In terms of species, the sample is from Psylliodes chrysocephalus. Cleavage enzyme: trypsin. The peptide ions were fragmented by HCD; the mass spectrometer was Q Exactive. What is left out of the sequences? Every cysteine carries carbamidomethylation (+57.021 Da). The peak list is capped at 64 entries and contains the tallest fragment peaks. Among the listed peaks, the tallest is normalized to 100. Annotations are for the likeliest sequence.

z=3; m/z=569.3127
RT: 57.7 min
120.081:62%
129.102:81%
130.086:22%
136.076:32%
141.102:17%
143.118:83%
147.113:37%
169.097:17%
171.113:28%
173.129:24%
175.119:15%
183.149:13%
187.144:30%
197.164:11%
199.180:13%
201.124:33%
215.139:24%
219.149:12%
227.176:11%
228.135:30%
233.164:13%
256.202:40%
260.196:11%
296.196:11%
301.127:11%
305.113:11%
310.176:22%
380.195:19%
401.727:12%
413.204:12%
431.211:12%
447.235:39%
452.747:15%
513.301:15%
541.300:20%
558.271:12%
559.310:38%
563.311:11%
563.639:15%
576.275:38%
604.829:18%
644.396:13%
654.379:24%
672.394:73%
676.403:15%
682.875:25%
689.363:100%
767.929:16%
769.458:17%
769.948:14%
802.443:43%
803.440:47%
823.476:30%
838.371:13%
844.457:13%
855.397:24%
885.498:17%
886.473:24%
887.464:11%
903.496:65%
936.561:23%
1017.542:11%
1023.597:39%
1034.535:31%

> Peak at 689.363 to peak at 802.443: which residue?
The two peaks differ by 113.080; this matches leucine or isoleucine (L/I), residue mass 113.084.

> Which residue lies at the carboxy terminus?
The residue is lysine (K).

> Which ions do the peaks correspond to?
147.113 y1 | 310.176 y2 | 447.235 y3 | 576.275 y4 | 689.363 y5 | 802.443 y6 | 401.727 y6²⁺ | 903.496 y7 | 1034.535 y8 | 559.310 b5 | 672.394 b6 | 803.440 b7 | 452.747 b8²⁺ | 129.102 y1-H2O | 130.086 y1-NH3 | 558.271 y4-H2O | 541.300 b5-H2O | 654.379 b6-H2O | 886.473 b8-H2O | 887.464 b8-NH3 | 644.396 a6 | 563.311 parent-H2O³⁺ | 563.639 parent-NH3³⁺ | 173.129 LS-CO internal | 187.144 TI-CO internal | 199.180 IL-CO internal | 201.124 LS internal | 215.139 TI internal | 227.176 IL internal | 301.127 HY internal | 380.195 LEH internal | 431.211 LSET internal | 136.076 immonium Y

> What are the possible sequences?
1) KLSETIMTILEHYK: confident

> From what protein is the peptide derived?
Uncharacterized protein (PSYICH_LOCUS2697, A0A9P0CNP4), residues 51 to 64.